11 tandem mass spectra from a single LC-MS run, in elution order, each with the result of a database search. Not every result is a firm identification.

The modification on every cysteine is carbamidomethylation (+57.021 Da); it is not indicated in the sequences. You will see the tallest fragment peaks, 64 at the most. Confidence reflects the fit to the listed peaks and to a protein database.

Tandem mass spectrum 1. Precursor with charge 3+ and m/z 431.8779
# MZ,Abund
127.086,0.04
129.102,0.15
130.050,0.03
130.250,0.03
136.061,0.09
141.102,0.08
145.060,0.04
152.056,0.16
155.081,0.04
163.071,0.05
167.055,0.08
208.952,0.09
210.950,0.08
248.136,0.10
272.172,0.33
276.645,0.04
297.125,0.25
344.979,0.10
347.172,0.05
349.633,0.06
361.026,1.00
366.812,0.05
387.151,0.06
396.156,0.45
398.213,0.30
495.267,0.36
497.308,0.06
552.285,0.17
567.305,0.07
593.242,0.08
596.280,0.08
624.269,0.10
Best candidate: KLTATEGPGS[Phospho]PR - good, 90%
Mods: phosphorylation on S10; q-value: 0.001; Protein: RBBP8 N-terminal-like protein (RBBP8NL, Q8NC74); Neutral mass: 1292.612 Da
Matched peaks:
y5-98(2+) 248.136
y2 272.172
y6-98(2+) 276.645
y5(2+) 297.125
y4-98 398.213
y5-98 495.267
b5-18 497.308
y6-98 552.285
y5 593.242

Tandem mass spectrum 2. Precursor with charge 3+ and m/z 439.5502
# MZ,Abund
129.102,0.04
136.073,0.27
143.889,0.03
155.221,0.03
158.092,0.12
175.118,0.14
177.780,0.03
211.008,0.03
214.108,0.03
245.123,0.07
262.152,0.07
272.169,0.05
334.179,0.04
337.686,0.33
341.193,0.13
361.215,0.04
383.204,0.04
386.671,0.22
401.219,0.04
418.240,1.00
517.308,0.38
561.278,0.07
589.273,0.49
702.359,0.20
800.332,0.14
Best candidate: YARS[Phospho]EIVGVSR - firm, 99%
Mods: phosphorylation on S4; Protein: Plakophilin-2 (PKP2, Q99959); Neutral mass: 1315.629 Da
Matched peaks:
Y immonium 136.073
y1-17 158.092
y1 175.118
y2-17 245.123
y2 262.152
y3 361.215
y4 418.240
y5 517.308
b5-98 589.273
b6-98 702.359
b6 800.332

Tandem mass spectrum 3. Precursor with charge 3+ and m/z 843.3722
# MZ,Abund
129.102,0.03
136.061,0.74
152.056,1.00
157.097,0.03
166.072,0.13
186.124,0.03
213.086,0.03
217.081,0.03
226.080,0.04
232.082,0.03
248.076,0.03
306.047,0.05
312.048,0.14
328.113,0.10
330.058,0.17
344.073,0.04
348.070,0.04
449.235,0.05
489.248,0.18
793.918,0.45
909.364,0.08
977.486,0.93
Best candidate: GKLS[Phospho]AEENPDDSEVPSSSGINSTK - tentative, 55% or GKLSAEENPDDS[Phospho]EVPSSSGINSTK - speculative, 5%
These differ only in where the modification sits.
Neutral mass: 2527.095 Da
Matched peaks for the leading candidate:
y1-18 129.102
b2 186.124
internal-PDD 328.113
y4 449.235
y10(2+) 489.248
b8 909.364
y10 977.486

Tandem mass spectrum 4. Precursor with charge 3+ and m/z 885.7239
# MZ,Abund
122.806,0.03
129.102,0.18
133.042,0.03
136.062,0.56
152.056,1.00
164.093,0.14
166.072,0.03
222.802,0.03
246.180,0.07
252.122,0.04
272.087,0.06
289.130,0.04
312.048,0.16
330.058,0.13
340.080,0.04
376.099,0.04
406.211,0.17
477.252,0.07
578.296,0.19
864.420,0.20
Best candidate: KGGSYTQAASSDSAQGS[Phospho]DVSLTACKV - speculative, 15% or KGGSYTQAASSDSAQGSDVS[Phospho]LTACKV - speculative, 15% or KGGSYTQAASSDS[Phospho]AQGSDVSLTACKV - speculative, 10% or KGGSYTQAASS[Phospho]DSAQGSDVSLTACKV - speculative, 10%
These differ only in where the modification sits.
Neutral mass: 2654.150 Da
Matched peaks for the leading candidate:
C(cam) immonium 133.042
y2 246.180
b6-17(2+) 289.130
y3 406.211
y4 477.252
y5 578.296
b9 864.420

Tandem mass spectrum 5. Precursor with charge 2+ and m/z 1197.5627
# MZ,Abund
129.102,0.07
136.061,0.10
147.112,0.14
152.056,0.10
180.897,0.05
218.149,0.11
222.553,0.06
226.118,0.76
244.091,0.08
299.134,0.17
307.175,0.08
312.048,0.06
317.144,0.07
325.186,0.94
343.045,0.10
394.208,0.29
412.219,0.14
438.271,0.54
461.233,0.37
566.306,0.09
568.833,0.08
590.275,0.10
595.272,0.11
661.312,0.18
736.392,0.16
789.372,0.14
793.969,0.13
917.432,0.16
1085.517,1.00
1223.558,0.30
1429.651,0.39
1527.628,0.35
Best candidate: LGSTAPQVLSTSS[Phospho]PAQQAENEAK - fair, 65% or LGSTAPQVLSTS[Phospho]SPAQQAENEAK - speculative, 15% or LGSTAPQVLST[Phospho]SSPAQQAENEAK - speculative, 5%
These differ only in where the modification sits.
Protein: NSFL1 cofactor p47 (NSFL1C, Q9UNZ2); Neutral mass: 2393.111 Da
Matched peaks for the leading candidate:
y1-18 129.102
y1 147.112
y2 218.149
internal-PQ 226.118
internal-EN 244.091
internal-GSTA 317.144
internal-PQV 325.186
b5-18 412.219
internal-PQVL 438.271
y4 461.233
y5 590.275
y6 661.312
b8-18 736.392
y7 789.372
y8 917.432
y10 1085.517
y14-98 1429.651
y14 1527.628

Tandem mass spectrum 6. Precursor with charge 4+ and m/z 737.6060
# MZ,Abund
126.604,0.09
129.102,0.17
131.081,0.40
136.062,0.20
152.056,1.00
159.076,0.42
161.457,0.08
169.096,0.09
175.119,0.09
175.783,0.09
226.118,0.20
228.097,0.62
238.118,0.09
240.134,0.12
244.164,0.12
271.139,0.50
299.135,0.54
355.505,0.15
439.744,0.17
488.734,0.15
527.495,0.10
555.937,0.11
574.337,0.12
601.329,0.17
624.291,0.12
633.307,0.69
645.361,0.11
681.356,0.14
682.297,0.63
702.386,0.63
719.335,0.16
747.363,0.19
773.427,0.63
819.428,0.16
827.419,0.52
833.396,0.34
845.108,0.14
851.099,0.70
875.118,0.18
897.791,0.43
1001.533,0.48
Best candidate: SAS[Phospho]APTLAETEKETAEHLDLAGASSRPK - fair, 70% or SASAPT[Phospho]LAETEKETAEHLDLAGASSRPK - speculative, 10%
These differ only in where the modification sits.
Neutral mass: 2946.395 Da
Matched peaks for the leading candidate:
y1-18 129.102
a2 131.081
b2 159.076
internal-AP 169.096
b3-98 228.097
y2 244.164
b4-98 299.135
y5 574.337
y6 645.361
b8-98 681.356
y7 702.386
y21(3+) 747.363
y8 773.427
y24(3+) 851.099
y10 1001.533

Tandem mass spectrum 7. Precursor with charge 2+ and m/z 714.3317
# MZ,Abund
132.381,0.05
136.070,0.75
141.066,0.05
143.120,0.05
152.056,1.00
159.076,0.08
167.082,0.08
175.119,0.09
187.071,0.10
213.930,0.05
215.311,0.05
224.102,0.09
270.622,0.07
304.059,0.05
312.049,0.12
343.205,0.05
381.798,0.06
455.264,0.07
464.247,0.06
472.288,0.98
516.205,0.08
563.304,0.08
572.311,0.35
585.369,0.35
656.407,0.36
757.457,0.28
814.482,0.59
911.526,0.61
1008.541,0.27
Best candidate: GEYS[Phospho]PGTALPSLR - firm, 99%
Mods: phosphorylation on S4; Protein: Transcription factor SOX-7 (SOX7, Q9BT81); Neutral mass: 1426.649 Da
Matched peaks:
a2 159.076
y1 175.119
b2 187.071
y4-17 455.264
y4 472.288
b5-98 516.205
y11-98(2+) 572.311
y5 585.369
y6 656.407
y7 757.457
y8 814.482
y9 911.526

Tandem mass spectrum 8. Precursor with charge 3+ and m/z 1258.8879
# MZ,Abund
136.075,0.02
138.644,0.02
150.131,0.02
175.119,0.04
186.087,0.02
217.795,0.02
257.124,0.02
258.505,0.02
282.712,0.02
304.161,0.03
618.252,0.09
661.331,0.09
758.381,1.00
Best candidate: GQPGNAYDGAGQPSAAYLSMSQGAVANANST[Phospho]PPPYER - speculative, 20% or GQPGNAYDGAGQPSAAYLSMSQGAVANANS[Phospho]TPPPYER - speculative, 10% or GQPGNAY[Phospho]DGAGQPSAAYLSMSQGAVANANSTPPPYER - speculative, 5% or GQPGNAYDGAGQPSAAY[Phospho]LSMSQGAVANANSTPPPYER - speculative, 5%
These differ only in where the modification sits.
Neutral mass: 3773.642 Da
Matched peaks for the leading candidate:
Y immonium 136.075
y1 175.119
b2 186.087
internal-AGQ 257.124
y2 304.161
internal-PGNAYD 618.252
y5 661.331
y6 758.381

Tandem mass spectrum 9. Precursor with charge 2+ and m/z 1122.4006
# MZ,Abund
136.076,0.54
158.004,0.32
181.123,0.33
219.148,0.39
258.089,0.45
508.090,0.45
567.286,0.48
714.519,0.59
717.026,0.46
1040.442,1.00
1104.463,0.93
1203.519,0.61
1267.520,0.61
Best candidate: S[Phospho]MGYDDLDYGMM[Oxidation]SDYGTAR - speculative, 30% or S[Phospho]MGYDDLDYGM[Oxidation]MSDYGTAR - speculative, 20% or SMGY[Phospho]DDLDYGM[Oxidation]MSDYGTAR - speculative, 5%
These differ only in where the modification sits.
Neutral mass: 2242.787 Da
Matched peaks for the leading candidate:
Y immonium 136.076
b3-98 258.089
y5 567.286
y10-64 1040.442
y10 1104.463
y11 1267.520

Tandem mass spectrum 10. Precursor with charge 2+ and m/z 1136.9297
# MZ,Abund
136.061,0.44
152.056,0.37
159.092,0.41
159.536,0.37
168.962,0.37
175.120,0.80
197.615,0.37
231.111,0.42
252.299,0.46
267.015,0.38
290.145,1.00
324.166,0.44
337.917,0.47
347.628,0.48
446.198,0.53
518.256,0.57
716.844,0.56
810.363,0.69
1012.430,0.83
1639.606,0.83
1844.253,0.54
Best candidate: NTFT[Phospho]AWSDEESDYEIDDR - tentative, 40% or NTFTAWS[Phospho]DEESDYEIDDR - speculative, 35% or NT[Phospho]FTAWSDEESDYEIDDR - speculative, 15%
These differ only in where the modification sits.
Protein: La-related protein 1 (LARP1, Q6PKG0); Neutral mass: 2271.845 Da
Matched peaks for the leading candidate:
W immonium 159.092
y1 175.120
y2 290.145
b4-98 446.198
y4 518.256
y6 810.363
y8 1012.430

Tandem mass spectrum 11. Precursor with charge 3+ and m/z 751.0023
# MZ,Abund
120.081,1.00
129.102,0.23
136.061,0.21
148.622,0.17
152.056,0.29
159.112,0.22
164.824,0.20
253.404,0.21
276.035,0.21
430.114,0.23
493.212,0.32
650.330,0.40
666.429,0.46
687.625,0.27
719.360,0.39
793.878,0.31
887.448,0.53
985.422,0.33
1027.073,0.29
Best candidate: SVLCST[Phospho]PTINIPAS[Phospho]PFMQK - speculative, 25% or S[Phospho]VLCSTPTINIPAS[Phospho]PFMQK - speculative, 15% or SVLCS[Phospho]TPTINIPAS[Phospho]PFMQK - speculative, 10% or SVLCSTPT[Phospho]INIPAS[Phospho]PFMQK - speculative, 5%
These differ only in where the modification sits.
Neutral mass: 2249.985 Da
Matched peaks for the leading candidate:
F immonium 120.081
y1-18 129.102
a2 159.112
y8(2+) 493.212
y5 650.330
y6-98 719.360
y8-98 887.448
y8 985.422

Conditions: Sample species: Homo sapiens. The sample: material: cancer cell line. Digestion: trypsin. Acquired on Q Exactive Plus.